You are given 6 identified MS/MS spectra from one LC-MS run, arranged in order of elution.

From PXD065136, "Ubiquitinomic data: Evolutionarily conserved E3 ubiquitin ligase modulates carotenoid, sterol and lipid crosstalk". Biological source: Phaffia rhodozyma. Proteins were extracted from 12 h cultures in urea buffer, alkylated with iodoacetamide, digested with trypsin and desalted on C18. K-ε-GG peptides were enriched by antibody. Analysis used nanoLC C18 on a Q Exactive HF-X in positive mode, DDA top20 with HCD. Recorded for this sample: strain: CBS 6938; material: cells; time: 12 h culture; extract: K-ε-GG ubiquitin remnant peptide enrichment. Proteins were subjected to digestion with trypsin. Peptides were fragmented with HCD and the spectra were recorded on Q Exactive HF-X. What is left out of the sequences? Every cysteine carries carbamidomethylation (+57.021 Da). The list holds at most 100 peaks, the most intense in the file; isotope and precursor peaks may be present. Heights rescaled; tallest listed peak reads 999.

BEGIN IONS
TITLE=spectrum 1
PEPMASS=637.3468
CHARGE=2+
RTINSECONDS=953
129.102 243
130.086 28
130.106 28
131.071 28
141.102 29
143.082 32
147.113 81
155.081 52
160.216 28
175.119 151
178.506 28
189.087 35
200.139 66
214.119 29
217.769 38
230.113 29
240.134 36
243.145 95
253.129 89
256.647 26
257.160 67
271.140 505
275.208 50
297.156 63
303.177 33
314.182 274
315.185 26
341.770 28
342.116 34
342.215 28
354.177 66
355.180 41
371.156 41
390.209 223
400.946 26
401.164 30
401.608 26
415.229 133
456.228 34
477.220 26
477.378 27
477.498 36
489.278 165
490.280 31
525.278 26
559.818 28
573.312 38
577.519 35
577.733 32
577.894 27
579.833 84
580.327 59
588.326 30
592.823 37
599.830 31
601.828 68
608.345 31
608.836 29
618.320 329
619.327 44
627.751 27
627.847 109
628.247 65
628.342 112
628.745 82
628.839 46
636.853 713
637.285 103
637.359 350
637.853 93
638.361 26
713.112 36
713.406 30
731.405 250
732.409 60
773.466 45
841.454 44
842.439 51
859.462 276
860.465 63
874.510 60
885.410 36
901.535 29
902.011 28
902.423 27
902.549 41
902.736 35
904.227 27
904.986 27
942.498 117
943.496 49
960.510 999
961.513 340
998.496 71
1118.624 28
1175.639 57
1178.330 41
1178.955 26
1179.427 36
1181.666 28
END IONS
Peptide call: AK(+114.04)TQIEVSQR [0.99]
Explained intensity: 46%; Cleavages seen: 9 of 9; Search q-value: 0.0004; Residues whose order the peaks leave open: none
Matched peaks: y_1 at 175.119; internal-TQ at 230.113; b_2-NH3 at 297.156; y_2 at 303.177; b_2 at 314.182; b_2 13C at 315.185; y_3 at 390.209; b_3 at 415.229; y_4 at 489.278; y_4 13C at 490.280; b_4-H2O at 525.278; y_9-H2O^2+ at 592.823; y_9^2+ at 601.828; y_5 at 618.320; y_5 13C at 619.327; p-H2O^2+ at 628.342; p-H2O^2+ 13C at 628.839; y_6 at 731.405; y_6 13C at 732.409; y_7-H2O at 841.454; y_7-NH3 at 842.439; y_7 at 859.462; y_7 13C at 860.465; y_8-H2O at 942.498; y_8-H2O 13C at 943.496; y_8 at 960.510; y_8 13C at 961.513

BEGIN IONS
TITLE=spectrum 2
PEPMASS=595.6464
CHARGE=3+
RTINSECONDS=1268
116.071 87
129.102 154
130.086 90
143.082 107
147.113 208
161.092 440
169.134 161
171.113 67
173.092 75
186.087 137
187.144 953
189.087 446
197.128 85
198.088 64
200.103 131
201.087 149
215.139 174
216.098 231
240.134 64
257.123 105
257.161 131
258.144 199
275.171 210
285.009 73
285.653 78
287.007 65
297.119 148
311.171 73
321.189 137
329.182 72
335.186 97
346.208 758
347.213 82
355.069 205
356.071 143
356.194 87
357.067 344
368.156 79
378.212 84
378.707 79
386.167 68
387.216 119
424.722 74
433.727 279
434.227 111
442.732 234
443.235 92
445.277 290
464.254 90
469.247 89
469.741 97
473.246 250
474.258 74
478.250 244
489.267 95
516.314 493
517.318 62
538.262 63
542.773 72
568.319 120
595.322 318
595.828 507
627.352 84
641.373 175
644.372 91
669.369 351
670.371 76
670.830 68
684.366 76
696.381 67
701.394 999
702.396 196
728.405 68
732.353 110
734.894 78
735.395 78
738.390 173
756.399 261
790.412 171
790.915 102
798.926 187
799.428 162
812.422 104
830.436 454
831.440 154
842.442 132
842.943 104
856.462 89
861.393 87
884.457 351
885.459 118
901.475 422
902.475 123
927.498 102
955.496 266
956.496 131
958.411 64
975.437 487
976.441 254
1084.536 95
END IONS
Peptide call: TSQRPVSQAEGQAVAQK [0.99]
Explained intensity: 71%; Cleavages seen: 16 of 16; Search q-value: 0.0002; Residues whose order the peaks leave open: none
Matched peaks: y_1-H2O at 129.102; y_1-NH3 at 130.086; y_1 at 147.113; a_2 at 161.092; internal-PV-CO at 169.134; internal-AV at 171.113; internal-AE-CO at 173.092; internal-GQ at 186.087; b_2 at 189.087; internal-PV at 197.128; internal-SQ-H2O at 198.088; internal-QA at 200.103; internal-AE at 201.087; internal-SQ at 216.098; internal-GQA at 257.123; y_2-H2O at 257.161; y_2-NH3 at 258.144; y_2 at 275.171; b_5^2+ at 285.653; y_3-NH3 at 329.182; b_6^2+ at 335.186; y_3 at 346.208; y_3 13C at 347.213; internal-GQAV at 356.194; b_7^2+ at 378.707; internal-QAEG at 386.167; b_8-H2O^2+ at 433.727; b_8-H2O^2+ 13C at 434.227; b_8^2+ at 442.732; b_8^2+ 13C at 443.235; y_4 at 445.277; b_9-H2O^2+ at 469.247; b_9-NH3^2+ at 469.741; b_4 at 473.246; b_9^2+ at 478.250; y_5 at 516.314; y_5 13C at 517.318; b_10^2+ at 542.773; y_6-NH3 at 627.352; a_6 at 641.373; y_6 at 644.372; b_6 at 669.369; b_6 13C at 670.371; b_13^2+ at 670.830; y_7-NH3 at 684.366; y_7 at 701.394; y_7 13C at 702.396; a_7 at 728.405; y_14^2+ at 734.894; y_14^2+ 13C at 735.395; b_7-H2O at 738.390; b_7 at 756.399; y_15-NH3^2+ at 790.412; y_15-NH3^2+ 13C at 790.915; y_15^2+ at 798.926; y_15^2+ 13C at 799.428; y_8-H2O at 812.422; y_8 at 830.436; y_8 13C at 831.440; y_16^2+ at 842.442; y_16^2+ 13C at 842.943; a_8 at 856.462; b_8 at 884.457; b_8 13C at 885.459; y_9 at 901.475; y_9 13C at 902.475; a_9 at 927.498; b_9 at 955.496; b_9 13C at 956.496; b_10 at 1084.536
Probably mixed in: TINENEGGIDK [z=2] - b_2 at 215.139; y_5 at 489.267; y_7 at 732.353; y_8 at 861.393; y_9 at 975.437

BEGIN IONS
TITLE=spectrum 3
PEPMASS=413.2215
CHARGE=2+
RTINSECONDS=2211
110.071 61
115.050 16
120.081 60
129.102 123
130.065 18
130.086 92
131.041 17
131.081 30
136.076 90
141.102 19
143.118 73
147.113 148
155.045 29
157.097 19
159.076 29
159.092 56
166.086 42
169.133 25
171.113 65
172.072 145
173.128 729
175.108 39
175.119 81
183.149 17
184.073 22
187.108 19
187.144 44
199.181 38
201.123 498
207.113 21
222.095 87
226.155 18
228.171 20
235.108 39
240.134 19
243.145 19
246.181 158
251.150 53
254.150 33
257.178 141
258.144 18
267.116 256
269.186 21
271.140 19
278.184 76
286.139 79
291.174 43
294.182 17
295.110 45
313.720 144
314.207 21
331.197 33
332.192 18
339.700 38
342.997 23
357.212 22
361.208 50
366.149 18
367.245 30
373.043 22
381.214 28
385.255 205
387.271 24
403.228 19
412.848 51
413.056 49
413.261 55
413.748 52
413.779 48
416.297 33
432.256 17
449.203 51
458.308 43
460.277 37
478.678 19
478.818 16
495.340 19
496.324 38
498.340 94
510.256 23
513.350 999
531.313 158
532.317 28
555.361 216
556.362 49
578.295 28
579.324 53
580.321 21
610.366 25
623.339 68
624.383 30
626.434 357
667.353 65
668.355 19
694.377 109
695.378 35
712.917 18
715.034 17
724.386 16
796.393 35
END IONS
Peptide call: TTLESFK [0.90]
Explained intensity: 8%; Cleavages seen: 6 of 6; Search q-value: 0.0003; Residues whose order the peaks leave open: none
Matched peaks: immonium F at 120.081; y_1-H2O at 129.102; y_1-NH3 at 130.086; y_1 at 147.113; a_2 at 175.108; y_2 at 294.182; y_3 at 381.214; y_4 at 510.256; y_5 at 623.339; y_6 at 724.386
Probably mixed in: MYAVDVK [z=2] - y_2 at 246.181; b_2 at 295.110; y_3 at 361.208; b_3 at 366.149; y_4 at 460.277; y_5 at 531.313; y_6 at 694.377

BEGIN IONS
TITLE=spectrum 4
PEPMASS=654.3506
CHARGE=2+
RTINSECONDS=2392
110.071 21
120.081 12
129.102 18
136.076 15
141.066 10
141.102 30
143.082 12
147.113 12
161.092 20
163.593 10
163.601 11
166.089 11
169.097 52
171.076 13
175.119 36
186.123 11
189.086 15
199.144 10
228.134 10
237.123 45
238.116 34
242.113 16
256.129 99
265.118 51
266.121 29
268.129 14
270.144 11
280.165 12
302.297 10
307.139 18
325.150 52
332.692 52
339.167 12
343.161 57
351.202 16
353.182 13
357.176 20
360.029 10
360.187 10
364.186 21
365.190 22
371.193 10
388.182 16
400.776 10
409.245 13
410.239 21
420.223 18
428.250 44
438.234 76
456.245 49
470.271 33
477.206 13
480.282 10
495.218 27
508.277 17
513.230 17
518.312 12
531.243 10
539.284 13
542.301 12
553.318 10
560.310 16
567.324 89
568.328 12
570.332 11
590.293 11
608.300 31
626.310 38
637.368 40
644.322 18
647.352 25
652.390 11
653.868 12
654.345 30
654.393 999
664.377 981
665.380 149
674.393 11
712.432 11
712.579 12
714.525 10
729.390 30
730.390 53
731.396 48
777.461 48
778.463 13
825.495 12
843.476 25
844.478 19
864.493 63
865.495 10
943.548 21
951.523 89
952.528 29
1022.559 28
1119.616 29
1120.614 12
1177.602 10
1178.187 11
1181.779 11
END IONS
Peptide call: TSPASSLPPPPTR [0.99]
Explained intensity: 50%; Cleavages seen: 9 of 12; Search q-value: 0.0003; Residues whose order the peaks leave open: T1-S2, P10-T12
Matched peaks: internal-PA-CO at 141.102; a_2 at 161.092; internal-PA at 169.097; b_2-H2O at 171.076; y_1 at 175.119; b_2 at 189.086; internal-SPA-H2O at 238.116; internal-SPA at 256.129; b_3-H2O at 268.129; y_6^2+ at 332.692; b_4-H2O at 339.167; internal-SPAS at 343.161; b_4 at 357.176; internal-PASSL at 456.245; y_4 at 470.271; b_6-H2O at 513.230; b_6 at 531.243; y_11^2+ at 560.310; y_5 at 567.324; y_5 13C at 568.328; b_7-H2O at 626.310; b_7 at 644.322; y_6-NH3 at 647.352; y_6 at 664.377; y_6 13C at 665.380; y_7 at 777.461; y_7 13C at 778.463; y_8 at 864.493; y_8 13C at 865.495; y_9 at 951.523; y_9 13C at 952.528; y_10 at 1022.559; y_11 at 1119.616; y_11 13C at 1120.614

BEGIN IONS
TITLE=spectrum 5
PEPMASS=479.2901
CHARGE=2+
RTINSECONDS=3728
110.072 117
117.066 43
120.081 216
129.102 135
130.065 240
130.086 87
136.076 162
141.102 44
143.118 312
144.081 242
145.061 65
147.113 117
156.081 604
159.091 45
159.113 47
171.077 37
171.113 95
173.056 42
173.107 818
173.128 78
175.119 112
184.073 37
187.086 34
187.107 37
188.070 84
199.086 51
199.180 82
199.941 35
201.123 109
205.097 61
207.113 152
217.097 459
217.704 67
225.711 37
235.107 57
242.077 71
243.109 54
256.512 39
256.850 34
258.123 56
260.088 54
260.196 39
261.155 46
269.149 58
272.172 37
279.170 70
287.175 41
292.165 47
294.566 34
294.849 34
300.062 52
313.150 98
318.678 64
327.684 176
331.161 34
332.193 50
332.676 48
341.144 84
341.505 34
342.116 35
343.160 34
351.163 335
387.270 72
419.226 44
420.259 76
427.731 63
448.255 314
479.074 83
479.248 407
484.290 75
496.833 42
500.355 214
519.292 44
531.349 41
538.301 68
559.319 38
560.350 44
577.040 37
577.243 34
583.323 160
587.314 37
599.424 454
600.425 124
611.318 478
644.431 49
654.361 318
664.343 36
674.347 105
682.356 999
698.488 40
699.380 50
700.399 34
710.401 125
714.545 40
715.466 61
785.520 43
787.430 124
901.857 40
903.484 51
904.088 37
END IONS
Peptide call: GDSVVIVLR [0.90]
Explained intensity: 12%; Cleavages seen: 6 of 8; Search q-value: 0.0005; Residues whose order the peaks leave open: G1-D2, V7-L8
Matched peaks: a_2 at 145.061; b_2 at 173.056; y_1 at 175.119; b_3-H2O at 242.077; b_3 at 260.088; b_4-H2O at 341.144; y_3 at 387.270; y_4 at 500.355; y_5 at 599.424; y_5 13C at 600.425; y_6 at 698.488; y_7 at 785.520

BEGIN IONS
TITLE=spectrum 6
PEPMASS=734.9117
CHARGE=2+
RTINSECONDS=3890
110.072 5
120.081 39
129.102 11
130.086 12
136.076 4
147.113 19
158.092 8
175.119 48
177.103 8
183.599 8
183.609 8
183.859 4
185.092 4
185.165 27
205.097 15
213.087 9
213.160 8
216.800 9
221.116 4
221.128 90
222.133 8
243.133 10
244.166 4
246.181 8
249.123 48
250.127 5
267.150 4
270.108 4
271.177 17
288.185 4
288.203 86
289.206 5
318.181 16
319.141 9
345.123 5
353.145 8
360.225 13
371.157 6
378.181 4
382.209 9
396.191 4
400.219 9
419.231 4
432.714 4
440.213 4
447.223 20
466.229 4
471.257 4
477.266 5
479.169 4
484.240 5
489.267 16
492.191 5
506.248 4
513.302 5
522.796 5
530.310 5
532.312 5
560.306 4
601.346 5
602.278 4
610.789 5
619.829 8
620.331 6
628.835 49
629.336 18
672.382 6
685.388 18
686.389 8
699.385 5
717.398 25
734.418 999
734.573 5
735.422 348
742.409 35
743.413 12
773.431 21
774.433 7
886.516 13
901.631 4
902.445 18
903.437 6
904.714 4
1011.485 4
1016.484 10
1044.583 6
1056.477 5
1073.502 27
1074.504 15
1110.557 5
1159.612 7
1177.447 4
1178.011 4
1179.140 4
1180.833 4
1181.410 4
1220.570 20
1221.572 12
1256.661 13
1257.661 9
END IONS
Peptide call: VIPDGTITAAHFVK [0.99]
Explained intensity: 13%; Cleavages seen: 10 of 13; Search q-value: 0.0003; Residues whose order the peaks leave open: V1-I2, G5-T6, H11-F12
Matched peaks: immonium H at 110.072; immonium F at 120.081; y_1-H2O at 129.102; y_1-NH3 at 130.086; y_1 at 147.113; a_2 at 185.165; b_2 at 213.160; y_2 at 246.181; internal-PDG at 270.108; internal-PDGT at 371.157; internal-PDGTI at 484.240; y_10^2+ at 522.796; y_4 at 530.310; y_5 at 601.346; y_12-H2O^2+ at 619.829; y_12-H2O^2+ 13C at 620.331; y_12^2+ at 628.835; y_12^2+ 13C at 629.336; y_6 at 672.382; y_7 at 773.431; y_7 13C at 774.433; y_8 at 886.516; y_10 at 1044.583; y_11 at 1159.612; y_12 at 1256.661; y_12 13C at 1257.661
Probably mixed in: TFFGNCGPVENVK [z=2] - b_2 at 249.123; y_3 at 360.225; b_3 at 396.191; y_4 at 489.267; y_6 at 685.388; y_7 at 742.409; y_8 at 902.445; y_9 at 1016.484; y_10 at 1073.502; y_11 at 1220.570